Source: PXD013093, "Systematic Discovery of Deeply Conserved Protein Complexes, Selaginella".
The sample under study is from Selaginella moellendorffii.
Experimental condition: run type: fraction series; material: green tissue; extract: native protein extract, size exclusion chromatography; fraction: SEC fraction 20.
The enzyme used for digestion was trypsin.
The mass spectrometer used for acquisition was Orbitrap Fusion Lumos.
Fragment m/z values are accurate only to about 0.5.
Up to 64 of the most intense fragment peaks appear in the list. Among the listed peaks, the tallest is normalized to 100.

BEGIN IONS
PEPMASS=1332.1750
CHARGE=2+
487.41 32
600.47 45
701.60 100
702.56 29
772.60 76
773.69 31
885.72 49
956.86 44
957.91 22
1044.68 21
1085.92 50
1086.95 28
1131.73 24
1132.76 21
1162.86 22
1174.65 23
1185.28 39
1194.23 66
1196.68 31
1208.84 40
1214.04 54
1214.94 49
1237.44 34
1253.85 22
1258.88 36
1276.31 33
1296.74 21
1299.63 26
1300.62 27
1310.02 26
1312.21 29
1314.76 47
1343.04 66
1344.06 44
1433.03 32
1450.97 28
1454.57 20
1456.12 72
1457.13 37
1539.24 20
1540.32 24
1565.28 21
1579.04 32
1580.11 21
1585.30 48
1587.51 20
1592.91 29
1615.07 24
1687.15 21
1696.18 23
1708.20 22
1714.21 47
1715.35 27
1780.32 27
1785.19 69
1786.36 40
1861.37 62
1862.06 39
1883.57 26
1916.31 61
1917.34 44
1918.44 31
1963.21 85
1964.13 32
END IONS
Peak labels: y6 701.60, y7 772.60, y8 885.72, y9 956.86, y10 1085.92, y11 1214.04, y12 1343.04, y13 1456.12, y14 1585.30, y15 1714.21, y16 1785.19, y17 1916.31, b11 1208.84, b13 1450.97, b14 1579.04, b18 1963.21, y15-18 1696.18, y6 iso1 702.56, y7 iso1 773.69, y9 iso1 957.91, y10 iso1 1086.95, y11 iso1 1214.94, y12 iso1 1344.06, y13 iso1 1457.13, b14 iso1 1580.11, y15 iso1 1715.35, y16 iso1 1786.36, y17 iso1 1917.34, b18 iso1 1964.13
Best hit: GGYPLM[Oxidation]IMAEEIEQEALATLVVNR
Reliability: medium, 80%
Close rivals: GGYPLMIM[Oxidation]AEEIEQEALATLVVNR, very low, 20%
Positional isomers that this scan does not fully resolve.